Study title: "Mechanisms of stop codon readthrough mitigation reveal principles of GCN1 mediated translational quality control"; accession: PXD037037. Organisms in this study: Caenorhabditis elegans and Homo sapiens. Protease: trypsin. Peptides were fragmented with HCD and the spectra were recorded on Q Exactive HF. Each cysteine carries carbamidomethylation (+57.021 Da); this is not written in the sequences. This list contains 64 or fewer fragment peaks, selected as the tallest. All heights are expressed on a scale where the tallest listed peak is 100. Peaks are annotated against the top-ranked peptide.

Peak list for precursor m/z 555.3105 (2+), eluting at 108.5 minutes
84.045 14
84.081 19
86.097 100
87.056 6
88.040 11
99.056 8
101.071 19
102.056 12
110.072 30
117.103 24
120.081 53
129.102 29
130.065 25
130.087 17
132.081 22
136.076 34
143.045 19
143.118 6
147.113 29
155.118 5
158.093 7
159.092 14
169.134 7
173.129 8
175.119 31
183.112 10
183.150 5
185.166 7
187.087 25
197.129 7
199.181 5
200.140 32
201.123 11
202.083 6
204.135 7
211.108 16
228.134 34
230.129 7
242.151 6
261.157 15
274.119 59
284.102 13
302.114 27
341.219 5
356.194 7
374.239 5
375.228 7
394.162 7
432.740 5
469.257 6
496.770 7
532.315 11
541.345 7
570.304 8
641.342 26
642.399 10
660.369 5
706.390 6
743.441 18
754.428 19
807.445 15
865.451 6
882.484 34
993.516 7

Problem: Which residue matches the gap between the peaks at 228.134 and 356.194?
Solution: The observed gap, 128.060, agrees with the residue mass of glutamine (Q), 128.059.

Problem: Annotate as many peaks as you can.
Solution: y_1 +R at 175.119, y_3 +FF at 469.257, y_4 +T at 570.304, y_5 +A at 641.342, y_6 +I at 754.428, y_7 +Q at 882.484, b_2 +VQ at 228.134, b_3 +Q at 356.194, y_1-NH3 at 158.093, y_7-NH3 at 865.451, y_7-H2O++ at 432.740, y_8-NH3 at 993.516, y_8-H2O++ at 496.770, b_2-NH3 at 211.108, a_2 at 200.140, immonium Q-NH3 at 84.045, immonium L/I at 86.097, immonium Q at 101.071, immonium F at 120.081

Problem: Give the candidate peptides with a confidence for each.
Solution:
1) VQQIATFFR (prob. 0.99)

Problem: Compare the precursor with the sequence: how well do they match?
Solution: The expected m/z is 555.3087, making the error +3.2 ppm.

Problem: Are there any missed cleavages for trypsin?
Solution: Count: 0.

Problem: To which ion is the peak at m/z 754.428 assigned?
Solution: That's y_6 at m/z 754.428, in other words the last 6 residues (IATFFR), charge 1+.